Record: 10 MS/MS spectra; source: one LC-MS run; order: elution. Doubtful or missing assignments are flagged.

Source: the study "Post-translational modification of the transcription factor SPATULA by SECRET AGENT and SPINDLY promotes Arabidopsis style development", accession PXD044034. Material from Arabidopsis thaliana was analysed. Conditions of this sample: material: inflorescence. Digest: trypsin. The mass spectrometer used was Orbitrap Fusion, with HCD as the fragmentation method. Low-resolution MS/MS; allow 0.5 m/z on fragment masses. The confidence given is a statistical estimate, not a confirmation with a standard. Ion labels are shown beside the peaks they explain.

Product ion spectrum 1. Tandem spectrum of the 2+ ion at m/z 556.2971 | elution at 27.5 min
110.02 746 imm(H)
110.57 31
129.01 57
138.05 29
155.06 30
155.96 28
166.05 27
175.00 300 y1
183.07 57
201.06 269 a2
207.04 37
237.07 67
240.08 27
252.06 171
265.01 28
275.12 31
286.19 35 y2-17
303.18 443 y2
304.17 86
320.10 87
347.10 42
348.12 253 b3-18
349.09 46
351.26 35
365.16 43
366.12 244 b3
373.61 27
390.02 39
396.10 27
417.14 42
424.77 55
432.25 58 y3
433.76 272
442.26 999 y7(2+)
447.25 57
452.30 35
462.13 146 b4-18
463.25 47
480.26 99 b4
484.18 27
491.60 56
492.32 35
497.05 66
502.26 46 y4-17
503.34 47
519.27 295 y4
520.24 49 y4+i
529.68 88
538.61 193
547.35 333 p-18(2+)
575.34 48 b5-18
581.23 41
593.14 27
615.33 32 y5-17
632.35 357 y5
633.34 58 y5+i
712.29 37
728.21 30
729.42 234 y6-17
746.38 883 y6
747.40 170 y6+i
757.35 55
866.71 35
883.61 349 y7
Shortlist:
1. EVHNLSEKR - confident, 99%
Modified residues: none | Calculated mass: 1110.5782 Da | Observed mass: 1110.580 Da | Peptide ends: one end was not made by the enzyme

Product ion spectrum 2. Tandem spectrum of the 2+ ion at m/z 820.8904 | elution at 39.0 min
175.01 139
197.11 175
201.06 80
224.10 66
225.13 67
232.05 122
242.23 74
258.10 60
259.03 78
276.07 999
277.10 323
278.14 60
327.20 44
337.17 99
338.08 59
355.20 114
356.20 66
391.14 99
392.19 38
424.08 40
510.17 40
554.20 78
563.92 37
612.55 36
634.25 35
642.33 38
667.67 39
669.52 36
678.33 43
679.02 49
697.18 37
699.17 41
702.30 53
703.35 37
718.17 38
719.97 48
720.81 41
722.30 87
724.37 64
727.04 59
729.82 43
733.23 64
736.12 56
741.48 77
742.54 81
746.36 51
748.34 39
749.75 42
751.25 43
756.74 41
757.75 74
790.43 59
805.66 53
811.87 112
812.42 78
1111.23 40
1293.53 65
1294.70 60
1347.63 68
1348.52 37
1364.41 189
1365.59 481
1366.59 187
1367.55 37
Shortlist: unknown
Observed mass: 1639.766 Da

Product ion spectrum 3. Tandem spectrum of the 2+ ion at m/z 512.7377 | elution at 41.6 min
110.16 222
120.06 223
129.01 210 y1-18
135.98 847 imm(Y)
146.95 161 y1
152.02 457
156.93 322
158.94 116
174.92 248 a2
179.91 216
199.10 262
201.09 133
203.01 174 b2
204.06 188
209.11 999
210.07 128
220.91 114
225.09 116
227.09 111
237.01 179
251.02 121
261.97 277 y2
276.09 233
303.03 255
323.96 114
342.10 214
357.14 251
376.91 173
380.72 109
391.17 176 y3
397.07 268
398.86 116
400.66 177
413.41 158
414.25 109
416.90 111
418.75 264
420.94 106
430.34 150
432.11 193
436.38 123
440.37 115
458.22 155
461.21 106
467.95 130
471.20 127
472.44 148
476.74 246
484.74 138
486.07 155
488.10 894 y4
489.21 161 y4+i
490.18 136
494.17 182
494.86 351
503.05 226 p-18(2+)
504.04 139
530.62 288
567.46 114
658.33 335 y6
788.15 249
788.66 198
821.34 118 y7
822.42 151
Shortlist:
1. SDYGLPEDK at M+1 - confident, 99%
Modified residues: none | Calculated mass: 1022.4557 Da | Observed mass: 1023.461 Da (M+1 peak)

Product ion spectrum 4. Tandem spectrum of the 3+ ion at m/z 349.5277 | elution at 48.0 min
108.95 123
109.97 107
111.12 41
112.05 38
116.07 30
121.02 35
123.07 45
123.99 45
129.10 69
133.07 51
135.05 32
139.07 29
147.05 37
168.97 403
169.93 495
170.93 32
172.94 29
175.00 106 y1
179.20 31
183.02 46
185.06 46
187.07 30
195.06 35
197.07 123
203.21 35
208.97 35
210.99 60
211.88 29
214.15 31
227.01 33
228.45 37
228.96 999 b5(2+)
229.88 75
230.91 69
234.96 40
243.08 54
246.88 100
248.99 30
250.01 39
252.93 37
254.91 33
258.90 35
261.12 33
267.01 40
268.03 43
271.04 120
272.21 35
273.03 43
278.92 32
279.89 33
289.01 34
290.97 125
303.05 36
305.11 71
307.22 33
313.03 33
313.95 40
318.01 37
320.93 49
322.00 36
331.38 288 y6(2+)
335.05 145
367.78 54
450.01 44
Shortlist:
1. ALEAAEASKR at M+1 - unlikely, 35%
Observed mass: 1045.561 Da (M+1 peak)

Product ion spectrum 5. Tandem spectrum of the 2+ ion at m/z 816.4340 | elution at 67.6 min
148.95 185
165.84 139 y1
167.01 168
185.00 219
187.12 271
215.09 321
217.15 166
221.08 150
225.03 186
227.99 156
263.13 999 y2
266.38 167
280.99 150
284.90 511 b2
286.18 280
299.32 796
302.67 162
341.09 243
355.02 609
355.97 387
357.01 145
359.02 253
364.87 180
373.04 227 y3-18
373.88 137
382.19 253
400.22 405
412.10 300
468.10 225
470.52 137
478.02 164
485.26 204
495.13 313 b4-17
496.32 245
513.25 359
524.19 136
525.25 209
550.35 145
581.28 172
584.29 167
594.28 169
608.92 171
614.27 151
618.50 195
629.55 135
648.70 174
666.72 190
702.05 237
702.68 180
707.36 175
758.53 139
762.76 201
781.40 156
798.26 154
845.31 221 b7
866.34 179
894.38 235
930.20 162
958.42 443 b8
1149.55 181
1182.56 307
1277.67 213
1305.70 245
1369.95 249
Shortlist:
1. RQINM(ox)SVLPSVQPF - unlikely, 35%
Observed mass: 1630.853 Da

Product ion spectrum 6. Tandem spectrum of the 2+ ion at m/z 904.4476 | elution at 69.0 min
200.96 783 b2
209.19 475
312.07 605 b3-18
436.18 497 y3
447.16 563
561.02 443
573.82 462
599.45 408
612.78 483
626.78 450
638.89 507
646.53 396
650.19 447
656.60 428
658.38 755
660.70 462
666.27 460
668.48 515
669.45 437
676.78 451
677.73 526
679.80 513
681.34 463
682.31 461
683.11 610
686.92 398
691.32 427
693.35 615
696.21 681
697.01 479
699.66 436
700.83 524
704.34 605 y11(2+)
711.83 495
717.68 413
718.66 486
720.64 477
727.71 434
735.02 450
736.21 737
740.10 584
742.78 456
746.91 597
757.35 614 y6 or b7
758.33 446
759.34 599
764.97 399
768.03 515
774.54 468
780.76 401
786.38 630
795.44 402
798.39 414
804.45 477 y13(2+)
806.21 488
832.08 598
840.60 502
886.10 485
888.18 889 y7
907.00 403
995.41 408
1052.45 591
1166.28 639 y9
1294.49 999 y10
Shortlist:
1. VTEAIQDYMHAINFR - confident, 98%
Modified residues: none | Calculated mass: 1806.8723 Da | Observed mass: 1806.881 Da

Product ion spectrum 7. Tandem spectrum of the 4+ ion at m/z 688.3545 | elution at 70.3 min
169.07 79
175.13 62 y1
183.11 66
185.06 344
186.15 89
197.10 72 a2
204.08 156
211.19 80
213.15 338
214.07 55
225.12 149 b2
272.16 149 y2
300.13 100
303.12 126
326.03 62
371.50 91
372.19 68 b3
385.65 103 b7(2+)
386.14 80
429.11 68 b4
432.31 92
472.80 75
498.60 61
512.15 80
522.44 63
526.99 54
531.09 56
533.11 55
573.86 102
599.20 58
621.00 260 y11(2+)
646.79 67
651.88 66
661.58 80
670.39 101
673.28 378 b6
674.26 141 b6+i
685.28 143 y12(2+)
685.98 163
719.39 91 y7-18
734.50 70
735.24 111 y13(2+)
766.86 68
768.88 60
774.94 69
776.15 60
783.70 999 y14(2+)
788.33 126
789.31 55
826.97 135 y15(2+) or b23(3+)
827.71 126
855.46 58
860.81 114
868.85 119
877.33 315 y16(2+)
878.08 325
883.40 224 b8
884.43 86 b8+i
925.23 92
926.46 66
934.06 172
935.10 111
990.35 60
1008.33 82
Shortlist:
1. SHFGPFPLLTSPVEMSREGGLTHPR at M+1 - confident, 99%
Modified residues: none | Calculated mass: 2748.3806 Da | Observed mass: 2749.389 Da (M+1 peak)

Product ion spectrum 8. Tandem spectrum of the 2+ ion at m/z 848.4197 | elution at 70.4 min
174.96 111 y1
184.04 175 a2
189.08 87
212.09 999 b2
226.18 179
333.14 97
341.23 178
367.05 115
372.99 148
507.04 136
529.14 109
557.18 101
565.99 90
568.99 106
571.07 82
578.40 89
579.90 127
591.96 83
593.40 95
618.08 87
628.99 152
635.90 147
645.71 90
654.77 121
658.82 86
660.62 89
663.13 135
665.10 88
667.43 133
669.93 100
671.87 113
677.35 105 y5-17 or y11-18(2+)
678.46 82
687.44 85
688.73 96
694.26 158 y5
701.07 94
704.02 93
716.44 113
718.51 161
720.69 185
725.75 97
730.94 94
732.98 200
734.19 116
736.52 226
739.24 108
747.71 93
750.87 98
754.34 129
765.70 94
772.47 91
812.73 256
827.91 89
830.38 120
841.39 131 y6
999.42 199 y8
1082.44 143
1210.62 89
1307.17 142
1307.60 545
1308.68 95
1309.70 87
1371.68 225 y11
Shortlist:
1. PNIPQM(ox)SAFWYAVR - likely, 70%
Observed mass: 1694.825 Da

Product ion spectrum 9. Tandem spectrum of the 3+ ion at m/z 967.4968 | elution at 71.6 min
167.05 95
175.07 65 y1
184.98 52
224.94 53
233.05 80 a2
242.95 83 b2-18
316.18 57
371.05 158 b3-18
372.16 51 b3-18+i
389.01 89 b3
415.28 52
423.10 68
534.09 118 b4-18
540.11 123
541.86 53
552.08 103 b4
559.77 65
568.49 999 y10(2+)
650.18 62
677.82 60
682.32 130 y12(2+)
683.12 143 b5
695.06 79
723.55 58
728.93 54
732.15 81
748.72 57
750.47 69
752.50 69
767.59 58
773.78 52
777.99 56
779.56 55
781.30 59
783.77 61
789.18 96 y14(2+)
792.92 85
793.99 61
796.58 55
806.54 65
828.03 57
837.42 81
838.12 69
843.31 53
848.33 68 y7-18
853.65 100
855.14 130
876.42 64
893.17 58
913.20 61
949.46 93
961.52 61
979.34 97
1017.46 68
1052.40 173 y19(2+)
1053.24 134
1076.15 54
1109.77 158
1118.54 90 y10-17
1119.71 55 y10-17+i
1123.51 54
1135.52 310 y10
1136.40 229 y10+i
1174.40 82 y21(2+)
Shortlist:
1. EMQYMIAVMQPVDIDPATVPKPNRR at M+1 - confident, 98%
Modified residues: none | Calculated mass: 2898.4554 Da | Observed mass: 2899.469 Da (M+1 peak)

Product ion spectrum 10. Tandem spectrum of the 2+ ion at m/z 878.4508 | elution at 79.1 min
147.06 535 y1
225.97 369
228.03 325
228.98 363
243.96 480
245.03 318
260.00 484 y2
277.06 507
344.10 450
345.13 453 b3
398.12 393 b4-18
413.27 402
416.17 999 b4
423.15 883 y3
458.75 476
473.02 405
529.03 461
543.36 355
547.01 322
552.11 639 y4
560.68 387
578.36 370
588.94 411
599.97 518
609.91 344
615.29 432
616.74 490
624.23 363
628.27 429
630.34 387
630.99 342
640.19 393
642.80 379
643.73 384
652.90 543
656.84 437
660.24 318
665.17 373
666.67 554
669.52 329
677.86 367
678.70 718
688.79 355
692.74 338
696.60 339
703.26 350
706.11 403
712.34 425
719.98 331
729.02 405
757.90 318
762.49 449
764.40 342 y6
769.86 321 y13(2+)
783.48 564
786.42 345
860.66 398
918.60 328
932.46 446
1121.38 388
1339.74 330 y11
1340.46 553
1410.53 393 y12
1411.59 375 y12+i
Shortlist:
1. TDKASMLDEVIEYLK at M+1 - confident, 99%
Modified residues: none | Calculated mass: 1753.8808 Da | Observed mass: 1754.887 Da (M+1 peak)